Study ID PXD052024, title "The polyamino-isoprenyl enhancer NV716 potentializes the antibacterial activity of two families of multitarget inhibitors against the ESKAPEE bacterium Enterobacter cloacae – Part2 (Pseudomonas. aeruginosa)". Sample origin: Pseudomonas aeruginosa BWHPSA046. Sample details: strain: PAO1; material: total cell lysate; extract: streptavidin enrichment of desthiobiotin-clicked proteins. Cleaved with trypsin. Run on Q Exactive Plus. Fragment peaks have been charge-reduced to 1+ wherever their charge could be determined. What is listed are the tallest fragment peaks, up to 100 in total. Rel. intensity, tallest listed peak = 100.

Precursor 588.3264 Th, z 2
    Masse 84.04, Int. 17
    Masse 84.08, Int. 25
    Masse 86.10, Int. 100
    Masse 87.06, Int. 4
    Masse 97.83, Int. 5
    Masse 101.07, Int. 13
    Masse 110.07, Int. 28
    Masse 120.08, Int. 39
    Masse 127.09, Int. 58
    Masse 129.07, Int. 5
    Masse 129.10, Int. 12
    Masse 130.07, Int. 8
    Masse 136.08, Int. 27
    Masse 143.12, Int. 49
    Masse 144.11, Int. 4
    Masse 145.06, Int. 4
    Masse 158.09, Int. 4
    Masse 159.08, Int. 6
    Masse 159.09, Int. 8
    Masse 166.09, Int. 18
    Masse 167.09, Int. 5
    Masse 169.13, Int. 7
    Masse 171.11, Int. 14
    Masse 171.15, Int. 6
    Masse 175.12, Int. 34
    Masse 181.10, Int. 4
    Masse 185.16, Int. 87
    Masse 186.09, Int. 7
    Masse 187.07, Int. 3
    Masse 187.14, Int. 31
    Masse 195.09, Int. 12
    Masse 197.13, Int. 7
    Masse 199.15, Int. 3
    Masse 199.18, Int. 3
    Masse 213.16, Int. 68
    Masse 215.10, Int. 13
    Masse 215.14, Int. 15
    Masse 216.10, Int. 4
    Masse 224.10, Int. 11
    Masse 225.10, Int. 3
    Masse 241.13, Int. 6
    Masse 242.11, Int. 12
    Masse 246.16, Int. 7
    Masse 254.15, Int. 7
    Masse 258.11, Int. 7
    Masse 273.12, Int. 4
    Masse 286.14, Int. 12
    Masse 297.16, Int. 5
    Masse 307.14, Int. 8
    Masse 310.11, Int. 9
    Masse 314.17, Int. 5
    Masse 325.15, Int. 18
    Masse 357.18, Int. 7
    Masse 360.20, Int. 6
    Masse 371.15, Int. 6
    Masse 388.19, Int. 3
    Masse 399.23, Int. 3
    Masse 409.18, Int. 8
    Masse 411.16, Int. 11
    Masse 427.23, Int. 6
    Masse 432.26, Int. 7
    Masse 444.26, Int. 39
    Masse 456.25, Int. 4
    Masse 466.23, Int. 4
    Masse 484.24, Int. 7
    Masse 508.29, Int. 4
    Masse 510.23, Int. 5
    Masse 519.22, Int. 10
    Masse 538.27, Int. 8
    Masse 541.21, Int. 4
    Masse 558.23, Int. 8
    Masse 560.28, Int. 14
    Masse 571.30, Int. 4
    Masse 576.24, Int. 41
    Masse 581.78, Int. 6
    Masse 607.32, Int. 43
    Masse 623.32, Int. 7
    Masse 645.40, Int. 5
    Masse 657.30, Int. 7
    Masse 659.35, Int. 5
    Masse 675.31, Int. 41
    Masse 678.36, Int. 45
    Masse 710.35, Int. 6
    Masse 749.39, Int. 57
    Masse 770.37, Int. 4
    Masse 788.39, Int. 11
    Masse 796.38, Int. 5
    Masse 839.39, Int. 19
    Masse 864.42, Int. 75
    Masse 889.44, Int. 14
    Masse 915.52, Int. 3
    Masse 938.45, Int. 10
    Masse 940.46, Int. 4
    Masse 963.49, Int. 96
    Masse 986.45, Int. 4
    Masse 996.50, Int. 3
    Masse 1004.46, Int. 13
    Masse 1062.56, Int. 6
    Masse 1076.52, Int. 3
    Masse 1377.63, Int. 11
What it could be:
- LVVDAAYPTAR - firm
Elemental formula: C53H86N14O16 | Calculated mass: 1174.6346 Da | Mass error: +3.1 ppm | Intensity explained: 48% | Neutral mass: 1174.638 Da | Order not shown by the fragments: P8-T9
Annotated peaks: {"imm L/I": 86.10, "imm Y": 136.08, "y1-NH3": 158.09, "internal DA-CO": 159.08, "internal VV-CO": 171.15, "y1": 175.12, "a2": 185.16, "internal DA": 187.07, "internal VV": 199.15, "b2": 213.16, "internal VD": 215.10, "y2": 246.16, "internal DAA": 258.11, "internal VDA": 286.14, "internal VVD": 314.17, "internal VDAA": 357.18, "y4-NH3": 427.23, "y4": 444.26, "y5": 607.32, "y6": 678.36, "y7": 749.39, "y8": 864.42, "y9": 963.49, "y10": 1062.56}